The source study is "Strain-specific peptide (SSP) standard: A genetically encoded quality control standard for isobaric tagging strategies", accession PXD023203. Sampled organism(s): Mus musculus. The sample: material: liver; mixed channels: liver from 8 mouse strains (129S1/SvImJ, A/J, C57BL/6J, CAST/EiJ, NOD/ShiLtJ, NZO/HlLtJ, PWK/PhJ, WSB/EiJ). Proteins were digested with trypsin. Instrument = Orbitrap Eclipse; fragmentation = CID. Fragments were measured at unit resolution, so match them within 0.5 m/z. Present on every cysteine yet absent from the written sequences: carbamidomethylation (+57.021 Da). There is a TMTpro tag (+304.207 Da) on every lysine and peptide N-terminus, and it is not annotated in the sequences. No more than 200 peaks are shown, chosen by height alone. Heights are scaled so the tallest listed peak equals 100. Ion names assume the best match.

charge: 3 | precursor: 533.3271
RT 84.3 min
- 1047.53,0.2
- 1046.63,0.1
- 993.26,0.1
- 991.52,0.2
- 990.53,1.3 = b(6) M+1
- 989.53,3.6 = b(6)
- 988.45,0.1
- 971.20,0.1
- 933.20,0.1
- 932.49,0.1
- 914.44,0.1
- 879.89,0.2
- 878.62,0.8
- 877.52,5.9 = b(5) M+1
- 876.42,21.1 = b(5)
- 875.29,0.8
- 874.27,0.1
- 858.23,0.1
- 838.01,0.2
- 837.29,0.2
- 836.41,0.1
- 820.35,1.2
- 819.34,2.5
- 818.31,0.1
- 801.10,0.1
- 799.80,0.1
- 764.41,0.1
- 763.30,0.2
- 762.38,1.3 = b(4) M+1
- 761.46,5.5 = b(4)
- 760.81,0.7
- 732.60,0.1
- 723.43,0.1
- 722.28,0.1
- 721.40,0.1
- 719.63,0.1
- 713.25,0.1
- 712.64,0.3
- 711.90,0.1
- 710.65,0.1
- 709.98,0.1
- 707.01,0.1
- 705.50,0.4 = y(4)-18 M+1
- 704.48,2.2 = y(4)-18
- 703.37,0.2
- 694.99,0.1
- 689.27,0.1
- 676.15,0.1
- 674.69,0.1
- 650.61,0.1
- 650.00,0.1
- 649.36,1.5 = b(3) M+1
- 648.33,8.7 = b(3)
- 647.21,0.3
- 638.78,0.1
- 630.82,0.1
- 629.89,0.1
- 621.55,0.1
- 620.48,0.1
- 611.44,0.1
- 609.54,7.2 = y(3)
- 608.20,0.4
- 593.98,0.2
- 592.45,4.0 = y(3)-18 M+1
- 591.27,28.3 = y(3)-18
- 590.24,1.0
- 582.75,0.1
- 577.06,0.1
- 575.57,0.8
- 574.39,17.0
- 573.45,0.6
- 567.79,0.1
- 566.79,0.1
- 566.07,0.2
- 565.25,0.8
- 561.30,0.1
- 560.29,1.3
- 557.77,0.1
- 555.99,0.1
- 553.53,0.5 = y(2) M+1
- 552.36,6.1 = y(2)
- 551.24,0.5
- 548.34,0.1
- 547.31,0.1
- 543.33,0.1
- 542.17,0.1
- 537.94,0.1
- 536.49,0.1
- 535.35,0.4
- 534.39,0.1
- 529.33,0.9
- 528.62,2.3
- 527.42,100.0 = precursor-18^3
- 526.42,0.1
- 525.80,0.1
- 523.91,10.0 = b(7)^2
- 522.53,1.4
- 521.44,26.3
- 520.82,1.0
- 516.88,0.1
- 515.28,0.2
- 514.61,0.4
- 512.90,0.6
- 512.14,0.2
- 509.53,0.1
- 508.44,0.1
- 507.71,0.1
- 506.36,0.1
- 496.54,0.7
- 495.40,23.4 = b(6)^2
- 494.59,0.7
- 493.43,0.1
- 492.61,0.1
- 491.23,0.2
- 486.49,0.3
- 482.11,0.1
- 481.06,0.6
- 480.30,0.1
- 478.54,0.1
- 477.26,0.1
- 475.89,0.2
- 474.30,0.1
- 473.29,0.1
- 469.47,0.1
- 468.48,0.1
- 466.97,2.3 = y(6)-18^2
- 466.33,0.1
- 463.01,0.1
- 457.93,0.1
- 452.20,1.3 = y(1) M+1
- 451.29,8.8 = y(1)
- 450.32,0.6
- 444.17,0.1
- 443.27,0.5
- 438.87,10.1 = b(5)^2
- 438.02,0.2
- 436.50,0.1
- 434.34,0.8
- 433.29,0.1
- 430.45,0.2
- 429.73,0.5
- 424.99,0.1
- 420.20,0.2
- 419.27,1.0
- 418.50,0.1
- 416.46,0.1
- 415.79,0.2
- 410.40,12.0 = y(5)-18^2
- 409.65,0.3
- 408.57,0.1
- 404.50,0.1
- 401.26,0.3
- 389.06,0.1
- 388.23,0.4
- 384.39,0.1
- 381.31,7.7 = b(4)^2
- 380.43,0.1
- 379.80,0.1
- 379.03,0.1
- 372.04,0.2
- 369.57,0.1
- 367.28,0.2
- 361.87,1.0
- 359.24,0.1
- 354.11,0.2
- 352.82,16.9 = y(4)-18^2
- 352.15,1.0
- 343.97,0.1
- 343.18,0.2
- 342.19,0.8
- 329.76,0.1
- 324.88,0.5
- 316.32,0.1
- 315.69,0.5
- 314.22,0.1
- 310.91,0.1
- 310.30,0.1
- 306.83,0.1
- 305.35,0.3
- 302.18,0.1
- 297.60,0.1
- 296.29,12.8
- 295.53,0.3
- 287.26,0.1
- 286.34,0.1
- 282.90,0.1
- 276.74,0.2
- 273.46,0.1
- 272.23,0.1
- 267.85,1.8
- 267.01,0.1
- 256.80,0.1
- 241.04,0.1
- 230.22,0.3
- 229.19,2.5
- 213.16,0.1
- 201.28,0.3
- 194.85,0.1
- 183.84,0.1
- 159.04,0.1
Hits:
1. ETLIDLGTK (secure)
PTMs: only the fixed ones
Calculated mass: 1596.9584 Da
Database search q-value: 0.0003
Protein's organism: Mus musculus